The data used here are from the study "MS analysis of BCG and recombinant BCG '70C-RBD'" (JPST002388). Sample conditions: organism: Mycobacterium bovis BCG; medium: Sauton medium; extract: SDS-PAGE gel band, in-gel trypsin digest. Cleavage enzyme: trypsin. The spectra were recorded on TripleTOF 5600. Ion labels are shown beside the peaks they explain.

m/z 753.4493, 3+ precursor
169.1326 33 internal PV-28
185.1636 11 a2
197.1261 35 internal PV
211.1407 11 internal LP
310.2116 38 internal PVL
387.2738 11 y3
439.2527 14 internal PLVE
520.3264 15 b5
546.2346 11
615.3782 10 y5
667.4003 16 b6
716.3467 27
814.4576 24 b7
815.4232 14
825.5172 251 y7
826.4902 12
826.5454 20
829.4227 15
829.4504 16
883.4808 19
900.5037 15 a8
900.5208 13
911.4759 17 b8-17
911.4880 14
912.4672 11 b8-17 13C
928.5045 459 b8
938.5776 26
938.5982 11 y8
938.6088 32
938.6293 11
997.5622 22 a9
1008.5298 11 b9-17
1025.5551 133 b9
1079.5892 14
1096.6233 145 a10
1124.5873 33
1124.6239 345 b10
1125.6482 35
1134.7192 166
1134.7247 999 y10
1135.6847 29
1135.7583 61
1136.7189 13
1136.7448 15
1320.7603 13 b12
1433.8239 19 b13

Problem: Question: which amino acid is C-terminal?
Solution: Arginine, symbol R.

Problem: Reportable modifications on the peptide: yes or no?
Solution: No, none to report.

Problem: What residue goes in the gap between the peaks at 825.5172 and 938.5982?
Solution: Gap of 113.0810 observed, consistent with residue mass 113.0841 for leucine or isoleucine (L/I).

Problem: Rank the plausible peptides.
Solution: VLGLHFFNPVPVLPLVELVR
Certainty: 0.99
Close rivals: none in contention

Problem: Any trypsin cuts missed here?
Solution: None.